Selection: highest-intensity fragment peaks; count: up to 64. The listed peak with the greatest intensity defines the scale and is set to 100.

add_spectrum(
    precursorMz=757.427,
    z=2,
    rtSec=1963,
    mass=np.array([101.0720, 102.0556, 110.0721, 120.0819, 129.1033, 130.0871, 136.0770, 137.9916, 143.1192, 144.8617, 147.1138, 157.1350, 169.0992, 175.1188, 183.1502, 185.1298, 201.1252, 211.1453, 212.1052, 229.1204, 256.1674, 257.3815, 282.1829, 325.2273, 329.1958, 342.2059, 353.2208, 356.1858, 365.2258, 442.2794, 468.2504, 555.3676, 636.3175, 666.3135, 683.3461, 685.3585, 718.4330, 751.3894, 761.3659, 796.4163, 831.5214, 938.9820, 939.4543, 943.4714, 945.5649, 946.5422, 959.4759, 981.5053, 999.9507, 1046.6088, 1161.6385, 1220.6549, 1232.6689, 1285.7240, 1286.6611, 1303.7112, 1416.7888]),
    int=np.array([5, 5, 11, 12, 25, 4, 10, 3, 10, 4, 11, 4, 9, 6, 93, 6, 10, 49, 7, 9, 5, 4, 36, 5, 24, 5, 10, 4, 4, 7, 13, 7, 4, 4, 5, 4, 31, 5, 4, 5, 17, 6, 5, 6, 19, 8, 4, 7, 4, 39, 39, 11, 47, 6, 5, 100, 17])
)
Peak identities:
  136.0770 imm. Y
  157.1350 int LA-28
  175.1188 y1
  183.1502 a2
  185.1298 int LA
  211.1453 b2
  256.1674 int LAA
  282.1829 b3
  325.2273 a4
  329.1958 y3
  353.2208 b4
  442.2794 y4
  468.2504 b5
  555.3676 y5
  666.3135 b7-17
  683.3461 b7
  718.4330 y6
  796.4163 b8
  831.5214 y7
  945.5649 y8
  959.4759 b9
  1046.6088 y9
  1161.6385 y10
  1232.6689 y11
  1285.7240 y12-18
  1286.6611 y12-17
  1303.7112 y12
  1416.7888 y13
Interpretation: PLAADTNIYLIGPR (near certain)
Elemental formula: C69H112N18O20; Cleavages seen: 12 of 13; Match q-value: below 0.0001; Measured neutral mass: 1512.839 Da

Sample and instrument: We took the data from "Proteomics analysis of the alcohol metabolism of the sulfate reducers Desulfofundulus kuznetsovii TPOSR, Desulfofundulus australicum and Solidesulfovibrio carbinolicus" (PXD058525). Conditions of this sample: material: cells; genotype: wild type; treatment: electron donor: methanol; dose: 20 mM; medium: sulfate basal medium with cobalt and vitamin B12; time: mid-exponential phase. The digesting enzyme was trypsin. Instrument used: Orbitrap Exploris 480. Fragmentation used: HCD.